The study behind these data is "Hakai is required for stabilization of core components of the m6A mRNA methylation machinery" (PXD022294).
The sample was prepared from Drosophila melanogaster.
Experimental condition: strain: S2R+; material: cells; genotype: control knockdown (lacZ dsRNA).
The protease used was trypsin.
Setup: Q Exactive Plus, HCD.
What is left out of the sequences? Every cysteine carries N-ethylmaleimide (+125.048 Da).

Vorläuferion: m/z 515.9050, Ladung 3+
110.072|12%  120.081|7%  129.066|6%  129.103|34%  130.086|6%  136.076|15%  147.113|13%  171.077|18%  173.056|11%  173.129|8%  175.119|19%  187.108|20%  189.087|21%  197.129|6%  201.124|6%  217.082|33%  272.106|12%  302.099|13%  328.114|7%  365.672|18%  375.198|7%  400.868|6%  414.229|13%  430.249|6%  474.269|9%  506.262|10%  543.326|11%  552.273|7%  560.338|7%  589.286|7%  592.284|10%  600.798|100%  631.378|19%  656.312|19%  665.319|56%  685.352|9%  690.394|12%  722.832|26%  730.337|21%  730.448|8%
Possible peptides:
#1 TDEPQRETGGNWR [0.99]
Modifications: none; Chemical formula: C63H96N22O24; Monoisotopic mass: 1544.6968 Da; Mass error: -2.3 ppm; Share of listed intensity explained: 48%; Cleavages seen: 6 of 12; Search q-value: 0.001; Source protein: Eukaryotic translation initiation factor 3 subunit A (eIF3a, Q9VN25); Taxon: Drosophila melanogaster
Ions assigned: y1 175.119; a2 189.087; b2 217.082; b3-H2O 328.114; y10³⁺ 400.868; y9²⁺ 552.273; y5 589.286; y10-NH3²⁺ 592.284; y10²⁺ 600.798; y11-H2O²⁺ 656.312; y11²⁺ 665.319; y12²⁺ 722.832